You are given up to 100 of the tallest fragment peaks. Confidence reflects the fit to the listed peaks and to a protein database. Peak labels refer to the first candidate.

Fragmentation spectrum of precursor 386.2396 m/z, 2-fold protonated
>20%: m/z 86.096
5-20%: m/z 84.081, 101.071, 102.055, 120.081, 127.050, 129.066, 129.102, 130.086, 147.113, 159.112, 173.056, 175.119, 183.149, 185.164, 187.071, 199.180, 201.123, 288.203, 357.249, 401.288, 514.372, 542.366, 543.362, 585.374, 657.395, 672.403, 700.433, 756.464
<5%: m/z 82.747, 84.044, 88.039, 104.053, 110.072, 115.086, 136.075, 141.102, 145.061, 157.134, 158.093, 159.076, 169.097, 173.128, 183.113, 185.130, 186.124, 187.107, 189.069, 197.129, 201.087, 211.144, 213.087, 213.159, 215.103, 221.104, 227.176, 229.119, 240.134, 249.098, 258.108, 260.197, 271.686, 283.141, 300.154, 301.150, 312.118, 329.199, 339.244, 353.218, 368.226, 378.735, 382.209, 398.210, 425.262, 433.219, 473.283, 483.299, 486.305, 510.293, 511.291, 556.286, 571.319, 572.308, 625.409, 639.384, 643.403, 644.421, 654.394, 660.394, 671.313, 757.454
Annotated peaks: {"L/I immonium": 86.096, "y1": 175.119, "y3": 401.288, "E immonium": 102.055, "b2": 129.066, "y2": 288.203, "a2": 101.071, "y4": 514.372, "y6": 700.433, "b3": 258.108, "E-H2O immonium": 84.044, "y1-NH3": 158.093, "int(GEI)": 300.154}
Candidates:
1) AGEILIR 0.98
PTMs: none
Precursor error: -0.5 ppm
Explained intensity: 34%
Protein match: Zinc-binding dehydrogenase superfamily (Quinone oxidoreductase, NADPH dependent) (Rmet_0924, Q1LPW6)
Residues: 27-33
Organism: Cupriavidus metallidurans
Precursor neutral mass: 770.465 Da
Residues the ladder does not order: none

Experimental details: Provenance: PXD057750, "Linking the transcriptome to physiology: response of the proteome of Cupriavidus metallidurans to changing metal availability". Species of origin: Cupriavidus metallidurans CH34. Conditions of this sample: medium: Tris-buffered mineral salt medium with sodium gluconate. Digestion: trypsin. The spectra come from Orbitrap Exploris 480, and fragmentation was by HCD.